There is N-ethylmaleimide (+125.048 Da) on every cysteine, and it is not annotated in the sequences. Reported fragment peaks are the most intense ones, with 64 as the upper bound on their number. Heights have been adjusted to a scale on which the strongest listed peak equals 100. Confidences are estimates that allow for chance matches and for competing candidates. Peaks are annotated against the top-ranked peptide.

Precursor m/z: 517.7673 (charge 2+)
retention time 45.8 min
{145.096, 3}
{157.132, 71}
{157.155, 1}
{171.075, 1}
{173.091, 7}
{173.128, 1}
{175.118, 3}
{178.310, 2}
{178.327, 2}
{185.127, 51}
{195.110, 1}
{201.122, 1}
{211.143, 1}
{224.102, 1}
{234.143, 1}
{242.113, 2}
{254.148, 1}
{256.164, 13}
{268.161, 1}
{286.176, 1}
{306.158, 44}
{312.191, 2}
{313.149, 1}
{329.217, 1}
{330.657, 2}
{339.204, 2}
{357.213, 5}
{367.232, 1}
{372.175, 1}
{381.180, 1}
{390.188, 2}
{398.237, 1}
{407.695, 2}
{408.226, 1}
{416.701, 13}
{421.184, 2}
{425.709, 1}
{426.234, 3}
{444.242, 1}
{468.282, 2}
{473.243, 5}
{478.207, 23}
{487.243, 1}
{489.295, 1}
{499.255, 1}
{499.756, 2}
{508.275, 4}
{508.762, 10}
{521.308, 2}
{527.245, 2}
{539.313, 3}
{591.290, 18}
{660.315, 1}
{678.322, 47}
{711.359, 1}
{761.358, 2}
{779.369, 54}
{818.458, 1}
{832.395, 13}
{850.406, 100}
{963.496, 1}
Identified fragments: 175.12 y1+ +R, 306.16 y2+ +M, 421.18 y3+ +D, 478.21 y4+ +G, 591.29 y5+ +L, 678.32 y6+ +S, 779.37 y7+ +T, 390.19 y7++, 850.41 y8+ +A, 425.71 y8++, 963.50 y9+ +L, 185.13 b2+ +AL, 256.16 b3+ +A, 357.21 b4+ +T, 444.24 b5+ +S, 660.32 y6-H2O+, 330.66 y6-H2O++, 761.36 y7-H2O+, 381.18 y7-H2O++, 832.40 y8-H2O+, 416.70 y8-H2O++, 473.24 y9-H2O++, 339.20 b4-H2O+, 426.23 b5-H2O+, 539.31 b6-H2O+, 711.36 b8-H2O+, 157.13 a2+, 329.22 a4+, 508.76 precursor-H2O++, 145.10 AT-CO internal, 173.09 AT internal, 173.13 SL-CO internal, 201.12 SL internal, 286.18 LAT internal
Matches:
  ALATSLGDMR, very strong, 99%
Modified residues: none; Calculated mass: 1033.5226 Da; Mass error: -2.5 ppm; Intensity explained: 92%; Bond coverage: 9 of 9; Peptide ends: one end was not made by the enzyme; Residues whose order the peaks leave open: none

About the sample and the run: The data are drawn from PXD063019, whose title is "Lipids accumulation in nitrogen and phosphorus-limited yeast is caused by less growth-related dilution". Species in the dataset: Yarrowia lipolytica and Rhodotorula toruloides. Recorded for this sample: strain: IFO0880; material: cells; method: label-free data-dependent acquisition, Orbitrap Fusion Lumos. Cleavage enzyme: trypsin. MS2 fragmentation method: HCD.